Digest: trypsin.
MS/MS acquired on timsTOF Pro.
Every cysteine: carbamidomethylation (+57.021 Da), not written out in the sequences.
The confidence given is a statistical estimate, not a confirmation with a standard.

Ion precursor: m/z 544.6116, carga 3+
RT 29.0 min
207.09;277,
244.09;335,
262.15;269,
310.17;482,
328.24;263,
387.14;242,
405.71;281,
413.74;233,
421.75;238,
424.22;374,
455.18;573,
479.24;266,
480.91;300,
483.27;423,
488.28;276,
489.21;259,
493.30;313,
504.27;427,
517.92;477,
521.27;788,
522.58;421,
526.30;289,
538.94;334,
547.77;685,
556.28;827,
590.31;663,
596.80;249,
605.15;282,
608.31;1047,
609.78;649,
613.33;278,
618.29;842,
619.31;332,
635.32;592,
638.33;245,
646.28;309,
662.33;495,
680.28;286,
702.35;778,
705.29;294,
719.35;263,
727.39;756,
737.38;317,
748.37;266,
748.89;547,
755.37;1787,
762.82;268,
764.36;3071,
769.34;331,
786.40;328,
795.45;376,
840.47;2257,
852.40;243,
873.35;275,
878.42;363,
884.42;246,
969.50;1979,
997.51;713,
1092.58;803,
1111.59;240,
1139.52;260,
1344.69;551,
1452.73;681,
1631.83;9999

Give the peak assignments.
y2+ 310.17 | y3+ 424.22 | int NPNY 489.21 | y4+ 521.27 | p-NH3+++ 538.94 | b9-NH3++ 547.77 | b9++ 556.28 | b5-H2O+ 590.31 | b5+ 608.31 | y5-NH3+ 618.29 | y5+ 635.32 | b6-H2O+ 737.38 | b6+ 755.37 | y6+ 764.36 | b8+ 997.51 | y9+ 1139.52

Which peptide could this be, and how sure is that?
HNLKDFIENPNYK, confident, 99%

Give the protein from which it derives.
UDP-N-acetylglucosamine 4-epimerase (SAMN05444388_103349, A0A1M5L5Z2), residues 45 to 57.